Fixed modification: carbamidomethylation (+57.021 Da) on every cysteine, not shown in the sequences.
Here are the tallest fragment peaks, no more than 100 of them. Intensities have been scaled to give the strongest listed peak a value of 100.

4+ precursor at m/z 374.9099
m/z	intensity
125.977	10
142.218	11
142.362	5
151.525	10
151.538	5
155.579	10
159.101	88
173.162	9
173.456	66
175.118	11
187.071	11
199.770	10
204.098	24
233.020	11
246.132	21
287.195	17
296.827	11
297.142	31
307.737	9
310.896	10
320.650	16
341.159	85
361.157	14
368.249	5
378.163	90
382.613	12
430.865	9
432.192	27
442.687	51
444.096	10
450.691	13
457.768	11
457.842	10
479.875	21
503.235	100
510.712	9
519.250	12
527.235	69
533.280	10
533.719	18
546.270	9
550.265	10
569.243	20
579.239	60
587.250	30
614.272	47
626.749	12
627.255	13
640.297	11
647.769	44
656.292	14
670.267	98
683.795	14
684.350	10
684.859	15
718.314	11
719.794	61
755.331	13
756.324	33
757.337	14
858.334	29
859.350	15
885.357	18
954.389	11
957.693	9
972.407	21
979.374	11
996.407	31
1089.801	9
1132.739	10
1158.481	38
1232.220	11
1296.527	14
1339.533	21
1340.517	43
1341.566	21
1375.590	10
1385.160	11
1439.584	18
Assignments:
z5 503.235
c12^2+ 670.267
z7^2+ 378.163
z1 159.101
c3 341.159
c4 527.235
z10^2+ 579.239
z8^2+ 442.687
c5 614.272
z11^2+ 647.769
z10+H 1158.481
z7+H 756.324
c7 858.334
z4 432.192
c2 204.098
z2 246.132
c12 1339.533
z9+H 972.407
c10^2+ 569.243
c9^2+ 533.719
z6^2+ 320.650
z3 361.157
z7 755.331
c11^2+ isotope 627.255
c11^2+ 626.749
y5 519.250
y1 175.118
z6 640.297
Candidate: DAHWSEDHAADSR (firm)
Error: +1.9 ppm; Bonds covered: 11 of 12; Stretches of unproven order: D1-A2

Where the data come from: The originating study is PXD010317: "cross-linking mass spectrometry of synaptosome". Derived from Mus musculus. Sample details: run type: fraction series; strain: C57BL/6; material: cerebellum; extract: synaptosome fraction; treatment: DSSO cross-linking; fraction: SCX fraction 19. Digestion: trypsin. Fragment spectra were generated by ETD and measured on LTQ Orbitrap Elite.